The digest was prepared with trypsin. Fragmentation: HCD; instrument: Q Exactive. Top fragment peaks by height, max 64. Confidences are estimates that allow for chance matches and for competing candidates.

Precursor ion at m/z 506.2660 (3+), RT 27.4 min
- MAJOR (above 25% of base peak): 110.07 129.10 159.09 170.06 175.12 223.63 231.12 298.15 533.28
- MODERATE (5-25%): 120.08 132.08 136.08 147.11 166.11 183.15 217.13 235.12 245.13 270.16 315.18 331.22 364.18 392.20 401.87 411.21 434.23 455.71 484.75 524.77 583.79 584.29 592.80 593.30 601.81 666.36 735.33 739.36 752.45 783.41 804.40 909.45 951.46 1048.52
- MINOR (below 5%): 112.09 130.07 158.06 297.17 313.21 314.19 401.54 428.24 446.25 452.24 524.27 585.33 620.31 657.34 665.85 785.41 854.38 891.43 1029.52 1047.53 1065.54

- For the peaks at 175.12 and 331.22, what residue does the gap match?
  Delta = 156.10; match: arginine (R) (residue mass 156.10).

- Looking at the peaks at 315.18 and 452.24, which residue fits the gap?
  The step is 137.06; histidine (H) has residue mass 137.06 and matches it.

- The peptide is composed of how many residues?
  It contains 11 residues.

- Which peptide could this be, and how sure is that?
  WKHPFFLDDRR (almost certain)

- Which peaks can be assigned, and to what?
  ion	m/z
y1	175.12
y2	331.22
y2++	166.11
y3	446.25
y3++	223.63
y6++	411.21
y7++	484.75
y8	1065.54
y8++	533.28
y9++	601.81
y9+++	401.54
y10++	665.85
b2	315.18
b3	452.24
y2-H2O	313.21
y2-NH3	314.19
y3-H2O	428.24
y5-NH3	657.34
y6-NH3	804.40
y7-NH3	951.46
y8-H2O	1047.53
y8-NH3	1048.52
y8-H2O++	524.27
y9-H2O++	592.80
b2-H2O	297.17
b2-NH3	298.15
b3-H2O	434.23
int PF-CO	217.13
int HP	235.12
int PF	245.13
int PFF	392.20
int PFFLD	620.31
int PFFLDD	735.33
Imm-H	110.07
Imm-R-NH3	112.09
Imm-F	120.08
Imm-W	159.09
y9+++ M+1	401.87
y9-H2O++ M+1	593.30
y10++ M+1	666.36